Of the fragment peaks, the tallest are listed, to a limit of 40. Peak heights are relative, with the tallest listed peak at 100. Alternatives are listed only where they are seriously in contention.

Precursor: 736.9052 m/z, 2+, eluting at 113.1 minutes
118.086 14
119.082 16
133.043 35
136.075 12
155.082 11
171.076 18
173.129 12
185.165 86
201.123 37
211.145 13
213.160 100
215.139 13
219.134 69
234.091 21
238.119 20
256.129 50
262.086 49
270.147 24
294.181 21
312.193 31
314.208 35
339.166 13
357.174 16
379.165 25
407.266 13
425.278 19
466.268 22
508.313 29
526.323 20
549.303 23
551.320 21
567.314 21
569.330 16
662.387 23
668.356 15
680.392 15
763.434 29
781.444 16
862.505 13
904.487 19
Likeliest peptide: LVTPTPGLTLTC[Carbamidomethyl]TV
Probability: 65%
Other contenders: LVTPTGPLTLTC[Carbamidomethyl]TV (prob. 10%)
Measured neutral mass: 1471.796 Da
Identified fragments (best match): 118.09 -> y1; 133.04 -> Imm-C(cam); 185.17 -> a2; 201.12 -> y2-H2O; 213.16 -> b2; 219.13 -> y2; 238.12 -> TPG-H2O internal; 256.13 -> TPG internal; 314.21 -> b3; 379.17 -> y3; 466.27 -> PTPGL internal; 567.31 -> PTPGLT internal; 862.51 -> b9-H2O

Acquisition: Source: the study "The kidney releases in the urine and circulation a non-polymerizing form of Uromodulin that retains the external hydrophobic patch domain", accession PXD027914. The sample was prepared from Homo sapiens. The sample: material: urine; method: Orbitrap Exploris 480, FAIMS 3 compensation voltages, 180 min gradient. Cleaved with trypsin. Tandem mass spectra were obtained by HCD.